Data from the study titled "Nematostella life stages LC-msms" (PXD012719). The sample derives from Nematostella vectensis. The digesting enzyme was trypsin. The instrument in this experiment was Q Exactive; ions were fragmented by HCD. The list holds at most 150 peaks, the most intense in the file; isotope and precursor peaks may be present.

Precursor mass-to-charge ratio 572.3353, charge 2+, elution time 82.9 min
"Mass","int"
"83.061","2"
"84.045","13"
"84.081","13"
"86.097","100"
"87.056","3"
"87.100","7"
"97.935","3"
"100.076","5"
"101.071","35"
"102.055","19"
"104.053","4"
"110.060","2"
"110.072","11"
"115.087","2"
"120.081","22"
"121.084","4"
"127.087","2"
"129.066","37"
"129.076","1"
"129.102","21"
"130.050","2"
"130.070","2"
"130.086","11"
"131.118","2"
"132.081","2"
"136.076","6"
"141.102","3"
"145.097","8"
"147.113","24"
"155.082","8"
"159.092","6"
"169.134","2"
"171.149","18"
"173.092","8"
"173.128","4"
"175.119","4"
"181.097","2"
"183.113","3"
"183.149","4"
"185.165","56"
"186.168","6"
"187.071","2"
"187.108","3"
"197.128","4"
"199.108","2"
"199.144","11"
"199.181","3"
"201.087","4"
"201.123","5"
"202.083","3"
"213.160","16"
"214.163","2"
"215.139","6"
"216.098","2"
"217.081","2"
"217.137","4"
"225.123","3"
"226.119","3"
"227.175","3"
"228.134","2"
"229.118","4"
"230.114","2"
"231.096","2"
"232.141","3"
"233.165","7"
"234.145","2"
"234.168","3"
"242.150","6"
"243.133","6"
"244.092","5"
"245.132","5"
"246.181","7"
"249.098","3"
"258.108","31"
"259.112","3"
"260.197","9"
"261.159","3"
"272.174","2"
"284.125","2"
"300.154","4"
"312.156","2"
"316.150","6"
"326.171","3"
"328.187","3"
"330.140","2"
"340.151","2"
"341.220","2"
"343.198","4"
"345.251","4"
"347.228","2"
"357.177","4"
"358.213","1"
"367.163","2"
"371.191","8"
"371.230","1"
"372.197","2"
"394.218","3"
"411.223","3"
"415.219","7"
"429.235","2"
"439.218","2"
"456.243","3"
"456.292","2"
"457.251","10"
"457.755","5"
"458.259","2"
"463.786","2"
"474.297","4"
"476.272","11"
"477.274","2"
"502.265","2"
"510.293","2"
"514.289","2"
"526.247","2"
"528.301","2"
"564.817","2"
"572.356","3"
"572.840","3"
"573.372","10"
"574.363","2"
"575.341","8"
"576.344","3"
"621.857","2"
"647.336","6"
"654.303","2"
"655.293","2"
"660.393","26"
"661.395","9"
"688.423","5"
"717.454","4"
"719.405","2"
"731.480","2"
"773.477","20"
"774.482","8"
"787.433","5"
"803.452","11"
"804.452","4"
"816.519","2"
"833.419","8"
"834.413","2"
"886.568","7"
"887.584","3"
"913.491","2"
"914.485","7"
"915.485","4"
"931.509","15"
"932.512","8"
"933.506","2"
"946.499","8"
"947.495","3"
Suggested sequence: GAELLSVEVVK
Probability: 99%
Modifications: none
Theoretical neutral mass: 1142.6547 Da
Share of listed intensity explained: 44%
Backbone bonds with an ion: 8 of 10
Precursor neutral mass: 1142.656 Da
Residues whose order the peaks leave open: G1-A2, S6-V7
Peaks accounted for: 147.11 y1 +K, 246.18 y2 +V, 345.25 y3 +V, 474.30 y4 +E, 660.39 y6 +SV, 773.48 y7 +L, 886.57 y8 +L, 129.07 b2 +GA, 258.11 b3 +E, 371.19 b4 +L, 129.10 y1-H2O, 130.09 y1-NH3, 101.07 a2, 230.11 a3, 343.20 a4, 316.15 int. SVE, 328.19 int. VEV, 415.22 int. SVEV, 429.24 int. LSVE, 84.05 immonium E-H2O, 84.08 immonium K-NH3, 86.10 immonium L/I, 102.06 immonium E, 87.10 immonium L/I M+1, 259.11 b3 M+1, 372.20 b4 M+1, 661.40 y6 M+1, 774.48 y7 M+1
Probably co-isolated: VVLWNGDITK, 2+, precursor 572.82. Ions: 199.14 b2, 476.27 y4, 647.34 y6, 833.42 y7, 946.50 y8